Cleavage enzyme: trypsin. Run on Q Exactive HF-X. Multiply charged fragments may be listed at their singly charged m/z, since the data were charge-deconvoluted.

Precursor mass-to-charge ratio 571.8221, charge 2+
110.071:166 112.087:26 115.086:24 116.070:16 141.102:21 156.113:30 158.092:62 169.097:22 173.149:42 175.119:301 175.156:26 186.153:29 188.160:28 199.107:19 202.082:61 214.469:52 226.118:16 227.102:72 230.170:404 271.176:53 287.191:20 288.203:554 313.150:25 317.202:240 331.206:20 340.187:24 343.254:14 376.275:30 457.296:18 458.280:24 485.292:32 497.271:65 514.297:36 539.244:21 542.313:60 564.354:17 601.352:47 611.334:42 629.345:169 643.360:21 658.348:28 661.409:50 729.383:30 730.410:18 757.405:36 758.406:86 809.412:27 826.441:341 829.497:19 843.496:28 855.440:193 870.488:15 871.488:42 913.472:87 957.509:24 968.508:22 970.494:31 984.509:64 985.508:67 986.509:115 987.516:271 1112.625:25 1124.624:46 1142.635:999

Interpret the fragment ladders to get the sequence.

Given a precursor m/z of 571.8221 and a charge of 2+, the neutral mass equals 1141.630 Da.

y series read C-terminus first; origin at water plus a proton (19.018):
y1 175.119: +156.101 = R
y2 288.203: +113.084 = L/I
y4 514.297: +226.094 = maybe E + P; order not shown
y6 658.348: +144.051 = maybe G + S; order not shown
y7 729.383: +71.035 = A
y8 826.441: +97.058 = P
From the end of the y ladder to the whole peptide (MH+): 316.20 = S with the terminal +229.16

b ladder (N-terminus first), start = proton (1.007):
b1 317.202: +316.195 = S with the terminal +229.16
b3 485.292: +168.090 = maybe A + P; order not shown
b4 542.313: +57.021 = G
b5 629.345: +87.032 = S
b7 855.440: +226.095 = maybe E + P; order not shown
Gap from the last b ion to MH+ - H2O: 269.19 = maybe L/I + R; order not shown

From these steps alone: [TMT6plex]-SPAGS[226.095]LR. Each L may be isoleucine.

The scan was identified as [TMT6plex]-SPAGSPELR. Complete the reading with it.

226.095: PE, 226.095 by calculation
Peptide mass: 1141.629 Da (calculated).

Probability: 99%
Annotated peaks: 112.087 [R-17 immonium] | 141.102 [internal-PA-28] | 158.092 [y1-17] | 169.097 [internal-PA] | 175.119 [y1] | 199.107 [internal-PE-28] | 226.118 [internal-PAG] | 227.102 [internal-PE] | 230.170 [cleaved tag] | 271.176 [y2-17] | 288.203 [y2] | 313.150 [internal-PAGS] | 317.202 [b1] | 340.187 [internal-PEL] | 457.296 [a3] | 485.292 [b3] | 497.271 [y4-17] | 514.297 [y4] | 539.244 [internal-PAGSPE] | 542.313 [b4] | 601.352 [a5] | 611.334 [b5-18] | 629.345 [b5] | 658.348 [y6] | 729.383 [y7] | 809.412 [y8-17] | 826.441 [y8] | 855.440 [b7] | 1142.635 [p]